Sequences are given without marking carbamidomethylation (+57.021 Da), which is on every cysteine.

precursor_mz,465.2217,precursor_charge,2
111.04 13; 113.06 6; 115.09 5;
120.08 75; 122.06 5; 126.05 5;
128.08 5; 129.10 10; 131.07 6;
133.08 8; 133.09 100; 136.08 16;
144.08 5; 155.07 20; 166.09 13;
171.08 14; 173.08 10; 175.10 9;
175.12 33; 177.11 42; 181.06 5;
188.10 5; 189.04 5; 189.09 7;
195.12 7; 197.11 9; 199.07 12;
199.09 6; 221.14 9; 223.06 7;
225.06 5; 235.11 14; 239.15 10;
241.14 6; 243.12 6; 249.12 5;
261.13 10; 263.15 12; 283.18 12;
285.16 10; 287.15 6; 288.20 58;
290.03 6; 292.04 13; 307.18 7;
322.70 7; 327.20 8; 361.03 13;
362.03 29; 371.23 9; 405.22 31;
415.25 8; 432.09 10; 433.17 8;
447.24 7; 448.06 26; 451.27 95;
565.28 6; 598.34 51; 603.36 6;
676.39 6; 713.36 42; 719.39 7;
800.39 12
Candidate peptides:
1. ESDFYLR, high, 99%
Modifications: none
Monoisotopic mass: 928.4290 Da
Precursor error: -0.2 ppm
Bonds covered: 6 of 6
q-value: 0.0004
Source protein: Protein mago nashi homolog (MAGOH, P61326)
Species: Homo sapiens
Observed mass: 928.429 Da
Explained peaks: y1 175.12; y2 288.20; y3 451.27; y4 598.34; y5 713.36; y6 800.39; b2-H2O 199.07; a2 189.09; imm. F 120.08; imm. Y 136.08

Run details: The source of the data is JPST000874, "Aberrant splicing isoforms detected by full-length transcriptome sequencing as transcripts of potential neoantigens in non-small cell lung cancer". The specimen is from Homo sapiens. Recorded for this sample: material: cultured cells; health: non-small cell lung cancer; strain: VMRC-LCD; extract: tryptic peptides, SCX-StageTip fractionated. Proteolysis: trypsin. Source instrument: Orbitrap Fusion Lumos.